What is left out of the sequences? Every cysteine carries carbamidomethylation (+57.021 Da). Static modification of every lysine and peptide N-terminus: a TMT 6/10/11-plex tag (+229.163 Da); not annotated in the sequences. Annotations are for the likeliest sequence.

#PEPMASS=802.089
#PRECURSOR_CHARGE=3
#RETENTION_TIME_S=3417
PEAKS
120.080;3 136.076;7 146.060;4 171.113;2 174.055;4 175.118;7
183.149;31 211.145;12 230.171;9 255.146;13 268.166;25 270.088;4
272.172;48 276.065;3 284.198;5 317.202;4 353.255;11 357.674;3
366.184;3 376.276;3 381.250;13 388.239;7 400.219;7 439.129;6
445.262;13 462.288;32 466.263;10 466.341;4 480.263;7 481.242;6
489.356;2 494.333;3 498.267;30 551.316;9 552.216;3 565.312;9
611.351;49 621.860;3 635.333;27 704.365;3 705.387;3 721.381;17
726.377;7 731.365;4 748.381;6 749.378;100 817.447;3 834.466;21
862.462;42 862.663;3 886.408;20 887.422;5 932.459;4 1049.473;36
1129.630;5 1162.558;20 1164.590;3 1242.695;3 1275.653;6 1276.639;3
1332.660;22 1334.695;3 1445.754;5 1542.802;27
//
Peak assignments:
| m/z | ion |
|---|---|
| 175.118 | y1 |
| 272.172 | y2 |
| 498.267 | y4 |
| 611.351 | y5 |
| 726.377 | y6 |
| 886.408 | y7 |
| 1049.473 | y8 |
| 1162.558 | y9 |
| 1275.653 | y10 |
| 1332.660 | y11 |
| 1445.754 | y12 |
| 1542.802 | y13 |
| 317.202 | b1 |
| 388.239 | b2 |
| 445.262 | b3 |
| 635.333 | b4 |
| 749.378 | b5 |
| 862.462 | b6 |
| 1129.630 | b9 |
| 1242.695 | b10 |
| 255.146 | y2-NH3 |
| 481.242 | y4-NH3 |
| 731.365 | b5-H2O |
| 721.381 | a5 |
| 834.466 | a6 |
| 171.113 | IG internal |
| 183.149 | IP-CO internal |
| 211.145 | IP internal |
| 268.166 | PIG internal |
| 276.065 | CD internal |
| 284.198 | IGL internal |
| 381.250 | IPIG internal |
| 439.129 | YCD internal |
| 494.333 | PIGLL internal |
| 552.216 | LYCD internal |
| 136.076 | immonium Y |
| 230.171 | tag ion |
Best hit: SAGW[Trp->Kynurenin]NIPIGLLYCDLPEPR, probability 90%
Elemental formula: C106[13C]4H171N26[15N]O31S; Calculated monoisotopic mass: 2403.2460 Da; Share of listed intensity explained: 81%; Cleavages seen: 17 of 18; Source protein: Serotransferrin (TF, P02787); Position in protein: 144-162; Organism: Homo sapiens; Measured neutral mass: 2403.245 Da; Order taken from the database: P16-E17

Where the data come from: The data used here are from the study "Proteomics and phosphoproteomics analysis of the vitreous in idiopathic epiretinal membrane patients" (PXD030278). The sample originates from Homo sapiens. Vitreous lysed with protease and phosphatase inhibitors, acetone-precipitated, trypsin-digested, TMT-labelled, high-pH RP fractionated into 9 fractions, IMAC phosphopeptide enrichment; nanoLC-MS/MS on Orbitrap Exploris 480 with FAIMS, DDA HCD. Recorded for this sample: material: vitreous humor. Digested with trypsin. MS/MS on Orbitrap Exploris 480, fragmentation by HCD.